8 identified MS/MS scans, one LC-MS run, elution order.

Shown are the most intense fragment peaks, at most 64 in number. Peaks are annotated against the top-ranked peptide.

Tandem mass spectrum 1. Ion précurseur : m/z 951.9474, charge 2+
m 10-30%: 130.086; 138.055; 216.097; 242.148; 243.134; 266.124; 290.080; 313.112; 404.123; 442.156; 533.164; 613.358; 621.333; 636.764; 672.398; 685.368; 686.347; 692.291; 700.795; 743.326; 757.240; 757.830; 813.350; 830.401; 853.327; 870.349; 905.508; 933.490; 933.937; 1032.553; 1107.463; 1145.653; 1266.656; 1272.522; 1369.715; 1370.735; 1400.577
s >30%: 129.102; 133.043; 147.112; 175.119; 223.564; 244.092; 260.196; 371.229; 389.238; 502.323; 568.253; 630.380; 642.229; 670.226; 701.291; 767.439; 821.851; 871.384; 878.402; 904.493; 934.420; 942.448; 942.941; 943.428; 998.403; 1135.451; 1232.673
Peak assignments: [(821.851, "b(13)++"), (1232.673, "y(10)"), (767.439, "y(6)"), (942.941, "p-NH3++"), (260.196, "y(2)"), (670.226, "b(5)"), (129.102, "y(1)-H2O"), (1135.451, "b(9)"), (502.323, "y(4)"), (904.493, "y(7)"), (371.229, "y(3)-H2O"), (147.112, "y(1)"), (701.291, "b(11)++ M+1"), (630.380, "y(5)"), (244.092, "b(2)"), (998.403, "b(8)"), (389.238, "y(3)"), (642.229, "a(5)"), (942.448, "p-H2O++"), (878.402, "b(14)++"), (133.043, "C(cam) immonium"), (870.349, "b(7)"), (700.795, "b(11)++"), (1400.577, "b(11)"), (404.123, "b(3)"), (813.350, "b(13)-NH3++"), (1145.653, "y(9)"), (216.097, "a(2)"), (242.148, "internal LQ"), (266.124, "internal QH"), (1272.522, "b(10)"), (1369.715, "y(11)"), (1107.463, "a(9)"), (1032.553, "y(8)"), (130.086, "y(1)-NH3"), (533.164, "b(4)"), (853.327, "b(7)-NH3"), (613.358, "y(5)-NH3"), (636.764, "b(10)++"), (290.080, "internal EC[+57.0215]"), (685.368, "y(11)++"), (243.134, "internal LE")]
Candidate: NEC[+57.0215]EHSLQHHQLELK picked at isotope +1 (prob. 0.99)
Backbone bonds with an ion: 13 of 14; Species: Mus musculus

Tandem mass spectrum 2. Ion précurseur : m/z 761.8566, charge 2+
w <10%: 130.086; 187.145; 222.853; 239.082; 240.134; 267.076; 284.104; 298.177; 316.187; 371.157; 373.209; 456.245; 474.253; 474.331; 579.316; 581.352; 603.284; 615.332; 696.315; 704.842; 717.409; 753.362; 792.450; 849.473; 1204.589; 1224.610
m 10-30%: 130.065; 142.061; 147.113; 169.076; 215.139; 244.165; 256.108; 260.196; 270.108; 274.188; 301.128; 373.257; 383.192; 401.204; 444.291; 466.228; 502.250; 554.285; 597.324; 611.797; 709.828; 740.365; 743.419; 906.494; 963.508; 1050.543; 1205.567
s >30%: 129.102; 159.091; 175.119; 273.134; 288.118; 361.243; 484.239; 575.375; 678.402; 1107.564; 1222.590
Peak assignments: [(1222.590, "y(13)"), (273.134, "a(2)"), (678.402, "y(6)"), (159.091, "W immonium"), (175.119, "y(1)"), (1107.564, "y(12)"), (963.508, "y(10)"), (1050.543, "y(11)"), (444.291, "y(4)"), (611.797, "y(13)++"), (274.188, "y(2)"), (373.257, "y(3)"), (554.285, "y(12)++"), (1205.567, "y(13)-NH3"), (301.128, "b(2)"), (906.494, "y(9)"), (581.352, "y(5)"), (284.104, "b(2)-NH3"), (849.473, "y(8)"), (1204.589, "y(13)-H2O"), (704.842, "y(14)++"), (603.284, "y(13)-NH3++"), (792.450, "y(7)"), (696.315, "y(14)-NH3++")]
Candidate: NWN[+0.9840]GSGGGNPHAVVR (prob. 0.99)
Backbone bonds with an ion: 14 of 14; Species: Mus musculus

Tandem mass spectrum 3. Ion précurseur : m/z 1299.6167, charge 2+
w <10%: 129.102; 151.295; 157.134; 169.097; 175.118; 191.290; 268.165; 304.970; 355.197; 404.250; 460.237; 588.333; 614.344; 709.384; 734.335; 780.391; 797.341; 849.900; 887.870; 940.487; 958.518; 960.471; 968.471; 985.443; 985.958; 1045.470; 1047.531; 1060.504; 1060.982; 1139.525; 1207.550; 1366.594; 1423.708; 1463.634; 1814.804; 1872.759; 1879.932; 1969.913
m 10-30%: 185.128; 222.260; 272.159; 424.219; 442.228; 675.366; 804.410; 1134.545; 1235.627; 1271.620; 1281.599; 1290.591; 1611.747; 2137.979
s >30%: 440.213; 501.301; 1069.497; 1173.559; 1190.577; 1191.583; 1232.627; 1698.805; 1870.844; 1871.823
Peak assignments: [(501.301, "y(5)"), (1870.844, "y(19)"), (1069.497, "y(22)++"), (1698.805, "y(17)"), (440.213, "internal PAVGD"), (1611.747, "y(16)"), (442.228, "b(5)-H2O"), (1134.545, "y(12)"), (675.366, "y(7)"), (185.128, "b(2)"), (2137.979, "y(22)"), (272.159, "b(3)"), (804.410, "y(8)"), (1290.591, "p-NH3++"), (1271.620, "y(13)"), (268.165, "internal PAV"), (1047.531, "y(11)"), (1060.982, "y(22)-NH3++"), (355.197, "internal PGSL"), (588.333, "y(6)"), (460.237, "b(5)"), (1969.913, "y(20)"), (169.097, "internal PA"), (985.443, "y(20)++"), (1060.504, "y(22)-H2O++"), (157.134, "a(2)"), (129.102, "y(1)-H2O"), (709.384, "b(8)-H2O"), (968.471, "b(11)-H2O"), (849.900, "y(17)++"), (404.250, "y(4)")]
Candidate: ALSSTPAVGDSPENHSGSVESSPGSLK picked at isotope +1 (prob. 0.99)
Backbone bonds with an ion: 15 of 26; Species: Mus musculus

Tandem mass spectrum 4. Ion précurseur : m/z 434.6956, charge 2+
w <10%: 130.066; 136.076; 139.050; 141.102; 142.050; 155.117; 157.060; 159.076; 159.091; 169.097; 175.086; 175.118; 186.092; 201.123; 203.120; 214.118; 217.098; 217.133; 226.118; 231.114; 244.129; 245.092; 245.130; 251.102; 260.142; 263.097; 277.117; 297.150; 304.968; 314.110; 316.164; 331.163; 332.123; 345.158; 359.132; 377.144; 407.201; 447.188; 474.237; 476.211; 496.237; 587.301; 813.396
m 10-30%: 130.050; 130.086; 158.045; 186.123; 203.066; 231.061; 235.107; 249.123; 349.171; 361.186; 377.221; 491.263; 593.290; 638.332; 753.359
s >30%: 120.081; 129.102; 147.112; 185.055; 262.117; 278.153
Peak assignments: [(120.081, "F immonium"), (278.153, "y(2)"), (147.112, "y(1)"), (262.117, "internal FN"), (129.102, "y(1)-H2O"), (130.086, "y(1)-NH3"), (638.332, "y(5)"), (361.186, "internal FNV"), (491.263, "y(4)"), (231.061, "b(2)"), (203.066, "a(2)"), (377.221, "y(3)"), (753.359, "y(6)"), (186.123, "internal NV-CO"), (214.118, "internal NV"), (377.144, "internal DFN"), (474.237, "y(4)-NH3"), (260.142, "y(2)-H2O"), (203.120, "internal VM-CO"), (345.158, "internal NVM"), (476.211, "internal DFNV"), (231.114, "internal VM")]
Candidate: N[+0.9840]DFNVMK (prob. 0.99)
Backbone bonds with an ion: 6 of 6; Species: Mus musculus

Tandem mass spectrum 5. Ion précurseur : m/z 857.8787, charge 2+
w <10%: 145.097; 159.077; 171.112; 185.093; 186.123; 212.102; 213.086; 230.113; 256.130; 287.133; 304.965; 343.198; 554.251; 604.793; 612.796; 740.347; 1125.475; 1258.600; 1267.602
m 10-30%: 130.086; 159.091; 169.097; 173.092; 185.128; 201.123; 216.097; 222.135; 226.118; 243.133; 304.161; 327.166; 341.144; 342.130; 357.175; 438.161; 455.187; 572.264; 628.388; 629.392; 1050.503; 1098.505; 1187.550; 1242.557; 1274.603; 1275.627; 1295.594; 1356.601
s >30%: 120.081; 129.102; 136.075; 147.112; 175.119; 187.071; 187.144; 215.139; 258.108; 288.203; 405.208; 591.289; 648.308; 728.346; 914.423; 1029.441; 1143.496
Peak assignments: [(175.119, "y(1)"), (914.423, "y(6)"), (1143.496, "y(8)"), (1029.441, "y(7)"), (728.346, "y(5)"), (591.289, "y(4)"), (258.108, "b(3)"), (405.208, "y(3)"), (187.071, "b(2)"), (1356.601, "y(10)"), (1242.557, "y(9)"), (304.161, "y(2)"), (216.097, "internal TN"), (159.091, "W immonium"), (173.092, "internal AT"), (572.264, "b(6)"), (341.144, "b(4)-H2O"), (455.187, "b(5)-H2O"), (159.077, "a(2)"), (1125.475, "y(8)-H2O"), (230.113, "a(3)"), (145.097, "internal AT-CO"), (554.251, "b(6)-H2O"), (287.133, "y(2)-NH3")]
Candidate: ADATNVNN[+0.9840]WHWTER (prob. 0.98)
Backbone bonds with an ion: 12 of 13; Species: Mus musculus

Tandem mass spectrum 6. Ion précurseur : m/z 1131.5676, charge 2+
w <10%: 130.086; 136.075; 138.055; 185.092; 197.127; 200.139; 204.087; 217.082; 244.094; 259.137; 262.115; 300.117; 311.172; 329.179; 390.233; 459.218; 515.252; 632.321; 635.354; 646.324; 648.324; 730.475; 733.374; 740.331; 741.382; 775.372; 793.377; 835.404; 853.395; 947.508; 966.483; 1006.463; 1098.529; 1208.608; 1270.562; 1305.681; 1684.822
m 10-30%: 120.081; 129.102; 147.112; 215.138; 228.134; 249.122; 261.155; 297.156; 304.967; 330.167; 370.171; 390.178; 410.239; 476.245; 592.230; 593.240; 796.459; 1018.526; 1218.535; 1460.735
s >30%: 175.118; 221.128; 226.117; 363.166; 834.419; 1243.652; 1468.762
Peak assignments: [(1468.762, "y(13)"), (363.166, "b(3)"), (1243.652, "y(11)"), (834.419, "y(7)"), (226.117, "internal PQ"), (221.128, "a(2)"), (249.122, "b(2)"), (129.102, "y(1)-H2O"), (228.134, "internal NL"), (120.081, "F immonium"), (1018.526, "y(9)"), (297.156, "internal PQA"), (215.138, "internal LT"), (410.239, "internal PQAI"), (147.112, "y(1)"), (476.245, "b(4)"), (261.155, "y(2)"), (733.374, "y(6)"), (200.139, "internal NL-CO"), (217.082, "internal SE"), (947.508, "y(8)"), (632.321, "y(5)"), (635.354, "internal PQPQAI"), (311.172, "internal NLT-H2O"), (646.324, "b(6)-H2O"), (197.127, "internal LT-H2O"), (329.179, "internal NLT"), (793.377, "b(7)"), (459.218, "b(4)-NH3"), (130.086, "y(1)-NH3"), (1684.822, "y(15)"), (775.372, "b(7)-H2O")]
Candidate: TFNLTSEPQPQAITTEELNK picked at isotope +1 (prob. 0.99)
Backbone bonds with an ion: 13 of 19; Species: Mus musculus

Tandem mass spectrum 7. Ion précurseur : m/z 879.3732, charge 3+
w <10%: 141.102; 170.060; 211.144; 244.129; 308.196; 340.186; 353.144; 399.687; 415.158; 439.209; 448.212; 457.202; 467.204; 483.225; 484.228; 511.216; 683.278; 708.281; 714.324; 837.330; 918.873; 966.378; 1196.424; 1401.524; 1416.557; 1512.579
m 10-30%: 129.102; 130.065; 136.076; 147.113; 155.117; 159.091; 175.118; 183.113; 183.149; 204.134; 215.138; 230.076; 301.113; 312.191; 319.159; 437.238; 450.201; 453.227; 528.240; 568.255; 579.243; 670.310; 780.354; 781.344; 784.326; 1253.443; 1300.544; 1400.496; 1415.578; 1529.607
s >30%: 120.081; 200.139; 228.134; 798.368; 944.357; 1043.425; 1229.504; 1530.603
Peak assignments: [(120.081, "F immonium"), (798.368, "b(6)"), (781.344, "b(6)-NH3"), (437.238, "internal PPLE"), (159.091, "W immonium"), (319.159, "y(3)"), (129.102, "y(1)-H2O"), (204.134, "y(2)"), (670.310, "b(5)"), (1253.443, "y(11)"), (450.201, "y(4)"), (780.354, "b(6)-H2O"), (579.243, "y(5)"), (147.113, "y(1)"), (1400.496, "y(12)"), (708.281, "y(6)"), (918.873, "y(16)++"), (340.186, "internal PLE"), (467.204, "b(4)-NH3"), (448.212, "b(7)++"), (308.196, "internal PPL"), (439.209, "b(7)-H2O++"), (484.228, "b(4)"), (399.687, "b(6)++"), (837.330, "y(7)"), (966.378, "y(8)"), (1196.424, "y(10)")]
Candidate: QAFHWQPPLEFGDDEEEEMN[+0.9840]GK picked at isotope +2 (prob. 0.85)
Backbone bonds with an ion: 15 of 21; Species: Mus musculus

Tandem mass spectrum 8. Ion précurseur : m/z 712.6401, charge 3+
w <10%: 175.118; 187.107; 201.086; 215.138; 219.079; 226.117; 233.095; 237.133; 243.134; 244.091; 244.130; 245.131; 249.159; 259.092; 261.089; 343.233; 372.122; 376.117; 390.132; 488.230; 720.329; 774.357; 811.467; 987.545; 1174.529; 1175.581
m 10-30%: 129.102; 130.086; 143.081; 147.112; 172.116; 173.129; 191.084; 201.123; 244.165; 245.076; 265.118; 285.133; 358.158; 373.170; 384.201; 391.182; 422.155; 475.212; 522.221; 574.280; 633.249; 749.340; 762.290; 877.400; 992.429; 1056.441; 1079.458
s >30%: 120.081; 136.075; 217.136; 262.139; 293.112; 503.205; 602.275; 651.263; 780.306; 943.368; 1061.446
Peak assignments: [(136.075, "Y immonium"), (943.368, "y(7)"), (602.275, "b(5)"), (503.205, "b(4)"), (262.139, "y(2)"), (780.306, "y(6)"), (651.263, "y(5)"), (293.112, "internal YE"), (120.081, "F immonium"), (1061.446, "b(9)-H2O"), (191.084, "a(2)"), (522.221, "y(4)"), (1079.458, "b(9)"), (129.102, "y(1)-H2O"), (749.340, "b(6)"), (265.118, "internal YE-CO"), (422.155, "internal YEE"), (373.170, "y(3)-H2O"), (147.112, "y(1)"), (391.182, "y(3)"), (384.201, "internal FHV"), (992.429, "b(8)"), (574.280, "a(5)"), (130.086, "y(1)-NH3"), (877.400, "b(7)"), (245.076, "internal ED"), (633.249, "y(5)-H2O"), (762.290, "y(6)-H2O"), (475.212, "a(4)"), (173.129, "internal SI-CO"), (285.133, "internal FH"), (201.123, "internal SI"), (219.079, "b(2)"), (1174.529, "b(10)-H2O"), (259.092, "internal EE"), (261.089, "internal EM"), (244.091, "internal QD"), (372.122, "internal EEM-H2O"), (390.132, "internal EEM"), (237.133, "internal HV"), (376.117, "internal MED"), (233.095, "internal EM-CO"), (244.130, "y(2)-H2O")]
Candidate: SMFHVFQDSIYEEMEDK picked at isotope +1 (prob. 0.99)
Backbone bonds with an ion: 14 of 16; Species: Mus musculus

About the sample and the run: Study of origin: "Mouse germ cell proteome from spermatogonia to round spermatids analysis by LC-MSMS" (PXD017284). The analysed material came from Mus musculus. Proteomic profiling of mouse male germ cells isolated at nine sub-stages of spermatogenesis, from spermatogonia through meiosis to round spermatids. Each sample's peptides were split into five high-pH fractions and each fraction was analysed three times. The sample: material: male germ cells; time: round spermatids; fraction: fraction 1. Protein digestion was performed with trypsin. Fragmentation: HCD; instrument: Q Exactive HF.